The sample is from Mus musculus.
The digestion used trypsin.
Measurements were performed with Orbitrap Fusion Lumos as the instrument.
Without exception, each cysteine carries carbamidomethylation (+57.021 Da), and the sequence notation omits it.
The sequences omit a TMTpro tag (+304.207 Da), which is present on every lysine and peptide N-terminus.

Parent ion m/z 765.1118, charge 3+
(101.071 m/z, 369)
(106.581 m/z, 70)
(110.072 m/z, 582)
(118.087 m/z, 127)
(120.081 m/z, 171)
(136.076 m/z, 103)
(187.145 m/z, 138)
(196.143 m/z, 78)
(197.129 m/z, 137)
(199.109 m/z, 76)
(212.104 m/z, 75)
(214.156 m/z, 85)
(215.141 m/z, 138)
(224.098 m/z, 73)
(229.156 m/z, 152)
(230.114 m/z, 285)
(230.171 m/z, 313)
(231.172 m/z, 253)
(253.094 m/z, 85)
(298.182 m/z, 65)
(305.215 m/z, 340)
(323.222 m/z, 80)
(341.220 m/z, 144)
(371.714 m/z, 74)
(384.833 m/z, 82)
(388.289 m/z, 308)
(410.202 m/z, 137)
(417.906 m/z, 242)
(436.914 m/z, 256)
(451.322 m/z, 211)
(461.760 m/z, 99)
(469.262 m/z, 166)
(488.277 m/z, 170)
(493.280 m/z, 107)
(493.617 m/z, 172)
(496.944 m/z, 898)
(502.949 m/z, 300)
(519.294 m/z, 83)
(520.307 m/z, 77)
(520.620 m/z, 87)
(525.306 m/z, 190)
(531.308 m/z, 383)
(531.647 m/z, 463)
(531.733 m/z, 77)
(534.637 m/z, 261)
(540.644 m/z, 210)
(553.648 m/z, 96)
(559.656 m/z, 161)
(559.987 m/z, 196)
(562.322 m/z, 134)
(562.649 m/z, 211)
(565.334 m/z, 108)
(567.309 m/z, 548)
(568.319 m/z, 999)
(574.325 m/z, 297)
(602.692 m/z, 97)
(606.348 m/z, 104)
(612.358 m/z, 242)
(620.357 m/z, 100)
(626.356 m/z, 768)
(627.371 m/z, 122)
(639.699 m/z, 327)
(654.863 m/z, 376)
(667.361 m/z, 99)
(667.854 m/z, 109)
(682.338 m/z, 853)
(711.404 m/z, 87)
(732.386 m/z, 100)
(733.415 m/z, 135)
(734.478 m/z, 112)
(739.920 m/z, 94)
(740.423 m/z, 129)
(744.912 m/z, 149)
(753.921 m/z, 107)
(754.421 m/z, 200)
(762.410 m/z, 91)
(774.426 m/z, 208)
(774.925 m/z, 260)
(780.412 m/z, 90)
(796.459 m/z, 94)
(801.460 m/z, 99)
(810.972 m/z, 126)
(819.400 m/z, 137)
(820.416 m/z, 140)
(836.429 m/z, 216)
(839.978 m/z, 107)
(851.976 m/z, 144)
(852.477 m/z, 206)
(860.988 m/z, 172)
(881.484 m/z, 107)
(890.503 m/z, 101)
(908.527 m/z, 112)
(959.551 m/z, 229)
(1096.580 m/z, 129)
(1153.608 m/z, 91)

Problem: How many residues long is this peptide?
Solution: Peptide length = 15 residues.

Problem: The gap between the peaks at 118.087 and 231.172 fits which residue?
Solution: The match is leucine or isoleucine (L/I): gap 113.085, residue mass 113.084.

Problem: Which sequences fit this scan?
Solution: FDDHKGPTITLTQIV
Match confidence: 99%
Lower-ranked matches: none in contention

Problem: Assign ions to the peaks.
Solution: y1 = 118.087, y2 = 231.172, b2 = 567.309, b3 = 682.338, b4 = 819.400, b4²⁺ = 410.202, b5²⁺ = 626.356, b6²⁺ = 654.863, b8²⁺ = 753.921, b10²⁺ = 860.988, y3-H2O = 341.220, b8-H2O²⁺ = 744.912, b9-H2O²⁺ = 801.460, b10-H2O²⁺ = 851.976, b10-NH3²⁺ = 852.477, b11-H2O²⁺ = 908.527, b12-NH3²⁺ = 959.551, internal-PTITLT = 627.371, imm Q = 101.071, imm H = 110.072, imm F = 120.081, whole tag = 305.215

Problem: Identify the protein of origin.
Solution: V-type proton ATPase subunit S1 (Atp6ap1, Q9R1Q9), residues 449 to 463.